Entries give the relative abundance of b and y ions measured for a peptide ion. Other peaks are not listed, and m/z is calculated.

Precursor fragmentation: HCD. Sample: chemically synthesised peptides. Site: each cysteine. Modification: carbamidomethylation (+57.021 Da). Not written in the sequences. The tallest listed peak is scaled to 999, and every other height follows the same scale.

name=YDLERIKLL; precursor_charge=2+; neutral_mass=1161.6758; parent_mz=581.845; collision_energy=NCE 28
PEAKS
132.102 = 90 <y1>
245.186 = 509 <y2>
279.098 = 320 <b2>
373.281 = 100 <y3>
392.182 = 40 <b3>
442.800 = 569 <y7²⁺>
459.756 = 170 <b7²⁺>
500.314 = 130 <y8²⁺>
516.298 = 999 <b8²⁺>
521.224 = 20 <b4>
642.466 = 90 <y5>
677.325 = 100 <b5>
771.509 = 180 <y6>
790.409 = 150 <b6>
884.593 = 320 <y7>
918.504 = 859 <b7>
999.620 = 250 <y8>
1031.588 = 60 <b8>
END

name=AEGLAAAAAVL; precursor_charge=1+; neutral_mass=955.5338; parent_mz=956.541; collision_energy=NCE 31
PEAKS
201.087 = 90 <b2>
231.170 = 40 <y2>
258.108 = 240 <b3>
371.193 = 220 <b4>
442.230 = 420 <b5>
513.267 = 669 <b6>
584.304 = 889 <b7>
655.341 = 999 <b8>
726.378 = 460 <b9>
825.446 = 70 <b10>
END